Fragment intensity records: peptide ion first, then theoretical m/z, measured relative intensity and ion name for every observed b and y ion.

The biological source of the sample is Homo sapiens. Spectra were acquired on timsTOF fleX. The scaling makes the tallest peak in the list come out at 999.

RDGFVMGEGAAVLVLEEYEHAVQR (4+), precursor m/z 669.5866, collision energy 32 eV
-----
475.213,632 <b(9)++>
792.923,775 <y(13)++>
828.441,520 <y(14)++>
892.398,265 <b(8)>
892.471,418 <y(16)++>
902.448,245 <y(7)>
949.420,918 <b(9)>
985.503,999 <y(18)++>
1020.457,693 <b(10)>
1031.490,581 <y(8)>
1051.023,520 <y(19)++>
1091.494,285 <b(11)>
1160.533,204 <y(9)>
-----

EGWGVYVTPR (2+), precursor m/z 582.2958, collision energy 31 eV
-----
373.151,283 <b(3)>
430.172,999 <b(4)>
791.441,416 <y(7)>
892.420,183 <b(8)>
977.520,633 <y(8)>
989.473,183 <b(9)>
1034.542,366 <y(9)>
-----

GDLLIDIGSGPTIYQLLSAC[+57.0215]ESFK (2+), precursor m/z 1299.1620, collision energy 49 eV
-----
741.324,289 <y(6)>
884.472,999 <b(9)>
941.494,843 <b(10)>
1054.524,866 <y(9)>
1139.594,533 <b(12)>
1252.678,222 <b(13)>
-----